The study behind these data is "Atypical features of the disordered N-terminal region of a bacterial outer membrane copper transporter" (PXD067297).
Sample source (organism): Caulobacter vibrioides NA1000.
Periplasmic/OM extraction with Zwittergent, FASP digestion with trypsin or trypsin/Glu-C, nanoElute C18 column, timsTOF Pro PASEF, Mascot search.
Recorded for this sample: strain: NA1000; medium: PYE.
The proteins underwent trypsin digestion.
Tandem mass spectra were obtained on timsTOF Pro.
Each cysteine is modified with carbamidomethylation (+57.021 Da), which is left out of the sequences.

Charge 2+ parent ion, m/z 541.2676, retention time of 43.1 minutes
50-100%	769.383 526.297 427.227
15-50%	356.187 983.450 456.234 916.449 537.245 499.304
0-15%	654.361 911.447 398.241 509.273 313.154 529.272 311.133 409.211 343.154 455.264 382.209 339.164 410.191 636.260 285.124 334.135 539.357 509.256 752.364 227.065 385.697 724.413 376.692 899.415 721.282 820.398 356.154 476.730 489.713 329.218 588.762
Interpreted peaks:
313.154,y2
356.187,b3
427.227,b4
526.297,b5
654.361,b6
769.383,b7
916.449,b8
339.164,b3-NH3
409.211,b4-H2O
509.273,b5-NH3
752.364,b7-NH3
899.415,b8-NH3
Peptide call: VQQAVQDFF (confident)
Elemental formula: C50H72N12O15
Monoisotopic mass: 1080.5240 Da
Precursor error: -3.1 ppm
Bonds covered: 6 of 8
Protein match: Chaperone protein DnaK (dnaK, P20442)
Protein positions: 344-352
Neutral mass: 1080.521 Da
Residues the ladder does not order: V1-Q3